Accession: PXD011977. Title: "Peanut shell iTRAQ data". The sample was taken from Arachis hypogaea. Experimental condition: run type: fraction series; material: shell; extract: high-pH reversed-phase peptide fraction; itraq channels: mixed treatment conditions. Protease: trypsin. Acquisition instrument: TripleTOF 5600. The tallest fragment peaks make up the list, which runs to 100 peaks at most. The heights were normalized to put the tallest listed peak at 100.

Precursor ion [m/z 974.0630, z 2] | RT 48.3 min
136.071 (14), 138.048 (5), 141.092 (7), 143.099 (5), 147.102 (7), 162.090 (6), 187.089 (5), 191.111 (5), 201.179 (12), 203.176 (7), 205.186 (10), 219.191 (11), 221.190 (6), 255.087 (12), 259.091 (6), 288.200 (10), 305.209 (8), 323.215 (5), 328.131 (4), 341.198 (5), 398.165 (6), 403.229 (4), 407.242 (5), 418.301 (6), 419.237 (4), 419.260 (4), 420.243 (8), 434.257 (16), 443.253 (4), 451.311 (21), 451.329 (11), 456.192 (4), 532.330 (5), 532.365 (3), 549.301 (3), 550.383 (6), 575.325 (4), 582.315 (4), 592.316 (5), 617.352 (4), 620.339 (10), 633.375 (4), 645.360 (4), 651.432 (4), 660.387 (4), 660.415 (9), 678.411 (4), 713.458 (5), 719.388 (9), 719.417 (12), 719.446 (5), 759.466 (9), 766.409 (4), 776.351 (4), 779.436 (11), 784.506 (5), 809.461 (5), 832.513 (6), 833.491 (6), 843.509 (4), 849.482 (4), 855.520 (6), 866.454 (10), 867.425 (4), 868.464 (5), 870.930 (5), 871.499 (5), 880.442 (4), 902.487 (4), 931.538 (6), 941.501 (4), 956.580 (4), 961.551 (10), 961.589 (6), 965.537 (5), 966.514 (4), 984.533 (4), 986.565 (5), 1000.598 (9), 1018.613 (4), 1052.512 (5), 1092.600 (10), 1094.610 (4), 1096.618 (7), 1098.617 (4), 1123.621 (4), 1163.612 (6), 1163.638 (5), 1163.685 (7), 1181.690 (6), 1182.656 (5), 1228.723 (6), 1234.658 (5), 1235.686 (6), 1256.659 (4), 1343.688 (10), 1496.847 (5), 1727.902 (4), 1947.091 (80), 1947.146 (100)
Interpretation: (itraq8)-EWVIEMAAYVK(itraq8) (prob. 0.90)
PTMs: an iTRAQ 8-plex tag on the N-terminus and an iTRAQ 8-plex tag on K11; Formula: C77[13C]14H143N19[15N]2O23S; Precursor mass error: +16.3 ppm; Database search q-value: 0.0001; Residues the ladder does not order: V3-E5
Fragment ions: 451.311 = y1, 550.383 = y2, 713.458 = y3, 855.520 = y5, 986.565 = y6, 434.257 = b1, 620.339 = b2, 1163.612 = b7, 1234.658 = b8, 549.301 = y7-H2O^2, 965.537 = prec-NH3^2, 1947.091 = prec